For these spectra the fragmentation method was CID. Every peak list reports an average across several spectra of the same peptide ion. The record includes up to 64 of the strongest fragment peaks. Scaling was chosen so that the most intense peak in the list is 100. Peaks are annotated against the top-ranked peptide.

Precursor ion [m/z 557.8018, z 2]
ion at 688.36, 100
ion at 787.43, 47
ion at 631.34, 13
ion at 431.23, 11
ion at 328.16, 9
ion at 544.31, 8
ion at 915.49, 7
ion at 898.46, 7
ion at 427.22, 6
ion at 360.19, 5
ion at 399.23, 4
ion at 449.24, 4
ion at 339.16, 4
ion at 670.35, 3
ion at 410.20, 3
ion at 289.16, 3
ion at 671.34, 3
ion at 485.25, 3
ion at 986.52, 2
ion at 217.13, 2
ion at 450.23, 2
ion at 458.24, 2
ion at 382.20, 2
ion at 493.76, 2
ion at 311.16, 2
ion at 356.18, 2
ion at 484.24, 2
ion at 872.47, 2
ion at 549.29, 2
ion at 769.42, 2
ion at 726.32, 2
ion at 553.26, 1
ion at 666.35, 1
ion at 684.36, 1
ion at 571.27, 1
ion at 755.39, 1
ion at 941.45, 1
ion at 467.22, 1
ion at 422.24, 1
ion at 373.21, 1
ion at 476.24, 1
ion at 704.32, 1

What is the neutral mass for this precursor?
That works out to 1113.589 Da: (m/z − 1.00728) × 2.

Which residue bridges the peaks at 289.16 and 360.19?
The spacing of 71.03 matches alanine (A), whose residue mass is 71.04.

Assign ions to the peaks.
289.16 -> y3+ +GGR, 360.19 -> y4+ +A, 431.23 -> y5+ +A, 544.31 -> y6+ +I, 631.34 -> y7+ +S, 688.36 -> y8+ +G, 787.43 -> y9+ +V, 915.49 -> y10+ +Q, 458.24 -> y10++, 986.52 -> y11+ +A, 493.76 -> y11++, 328.16 -> b4+, 427.22 -> b5+ +V, 484.24 -> b6+ +G, 571.27 -> b7+ +S, 684.36 -> b8+ +I, 755.39 -> b9+ +A, 670.35 -> y8-H2O+, 671.34 -> y8-NH3+, 769.42 -> y9-H2O+, 898.46 -> y10-NH3+, 449.24 -> y10-H2O++, 485.25 -> y11-NH3++, 410.20 -> b5-NH3+, 467.22 -> b6-NH3+, 553.26 -> b7-H2O+, 666.35 -> b8-H2O+, 399.23 -> a5+, 549.29 -> precursor-NH3++, 356.18 -> int AQVG

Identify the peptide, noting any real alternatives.
GAAQVGSIAAGGR [99%]

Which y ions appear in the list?
y3, y4, y5, y6, y7, y8, y9, y10 and y11.